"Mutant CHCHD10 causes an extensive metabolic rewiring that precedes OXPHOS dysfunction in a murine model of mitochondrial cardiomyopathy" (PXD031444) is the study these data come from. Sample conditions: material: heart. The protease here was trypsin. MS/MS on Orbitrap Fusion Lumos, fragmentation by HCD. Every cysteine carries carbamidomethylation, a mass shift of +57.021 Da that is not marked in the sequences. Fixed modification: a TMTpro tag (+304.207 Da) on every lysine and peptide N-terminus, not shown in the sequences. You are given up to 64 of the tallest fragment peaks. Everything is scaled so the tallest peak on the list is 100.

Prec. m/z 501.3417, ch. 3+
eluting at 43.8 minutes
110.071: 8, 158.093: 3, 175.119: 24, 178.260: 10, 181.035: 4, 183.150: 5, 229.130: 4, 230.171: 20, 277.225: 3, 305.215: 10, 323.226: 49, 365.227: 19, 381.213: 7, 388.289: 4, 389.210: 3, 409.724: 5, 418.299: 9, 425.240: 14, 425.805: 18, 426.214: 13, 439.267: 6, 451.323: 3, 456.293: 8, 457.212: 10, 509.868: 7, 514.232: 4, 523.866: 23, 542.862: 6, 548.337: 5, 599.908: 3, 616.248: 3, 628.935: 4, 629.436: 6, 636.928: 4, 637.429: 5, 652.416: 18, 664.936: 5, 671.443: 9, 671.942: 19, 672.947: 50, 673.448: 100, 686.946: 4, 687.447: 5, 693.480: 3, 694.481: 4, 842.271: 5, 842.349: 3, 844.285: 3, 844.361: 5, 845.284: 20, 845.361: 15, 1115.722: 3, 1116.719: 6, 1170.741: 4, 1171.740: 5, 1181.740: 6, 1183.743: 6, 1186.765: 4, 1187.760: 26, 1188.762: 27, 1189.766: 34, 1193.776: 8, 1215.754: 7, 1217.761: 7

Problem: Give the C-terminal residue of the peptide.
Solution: Arginine [R].

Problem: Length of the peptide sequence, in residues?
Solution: It has 8 residues.

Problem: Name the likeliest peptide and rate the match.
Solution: LKPVPIAR
Confidence: 95%
Not ruled out: nothing close

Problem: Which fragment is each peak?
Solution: 175.119 [y1], 456.293 [y4], 652.416 [y6], 542.862 [y7^2], 418.299 [b1], 425.805 [b2^2], 523.866 [b4^2], 628.935 [b6^2], 158.093 [y1-17], 229.130 [y2-17], 439.267 [y4-17], 305.215 [whole tag], 629.436 [b6^2+i]

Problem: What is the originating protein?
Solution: Macrophage-capping protein (Capg, P24452), residues 29 to 36.